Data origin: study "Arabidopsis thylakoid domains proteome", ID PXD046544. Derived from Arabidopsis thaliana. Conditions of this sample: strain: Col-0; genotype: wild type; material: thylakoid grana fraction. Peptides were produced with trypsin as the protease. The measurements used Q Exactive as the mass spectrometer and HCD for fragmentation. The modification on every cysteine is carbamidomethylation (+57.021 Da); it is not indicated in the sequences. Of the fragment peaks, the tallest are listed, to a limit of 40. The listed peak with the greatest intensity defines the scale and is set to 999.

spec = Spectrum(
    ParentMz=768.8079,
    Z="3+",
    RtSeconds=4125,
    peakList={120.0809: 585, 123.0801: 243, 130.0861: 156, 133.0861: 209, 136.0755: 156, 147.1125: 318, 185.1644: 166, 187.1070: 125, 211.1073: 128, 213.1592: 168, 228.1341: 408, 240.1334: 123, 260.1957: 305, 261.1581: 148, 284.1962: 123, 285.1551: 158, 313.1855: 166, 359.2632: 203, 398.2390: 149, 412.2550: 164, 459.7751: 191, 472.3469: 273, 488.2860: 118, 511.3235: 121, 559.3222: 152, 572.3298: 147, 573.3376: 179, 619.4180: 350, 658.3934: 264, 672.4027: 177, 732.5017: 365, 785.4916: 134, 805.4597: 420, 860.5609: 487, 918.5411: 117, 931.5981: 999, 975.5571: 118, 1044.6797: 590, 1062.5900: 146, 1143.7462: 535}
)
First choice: VQGLLFFLGSVVLAQIFLVLK - 99%
Mods: none
Formula: C115H186N24O25
Calculated mass: 2303.4021 Da
Precursor error: -0.1 ppm
Share of listed intensity explained: 82%
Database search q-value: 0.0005
Matched peaks: 147.1125 [y1], 260.1957 [y2], 359.2632 [y3], 472.3469 [y4], 619.4180 [y5], 732.5017 [y6], 860.5609 [y7], 931.5981 [y8], 1044.6797 [y9], 1143.7462 [y10], 228.1341 [b2], 285.1551 [b3], 398.2390 [b4], 511.3235 [b5], 658.3934 [b6], 805.4597 [b7], 918.5411 [b8], 975.5571 [b9], 1062.5900 [b10], 130.0861 [y1-NH3], 211.1073 [b2-NH3], 185.1644 [internal-VL-CO], 187.1070 [internal-SV], 213.1592 [internal-VL], 261.1581 [internal-LF], 284.1962 [internal-GLL], 313.1855 [internal-LAQ], 412.2550 [internal-QGLL], 120.0809 [immonium F]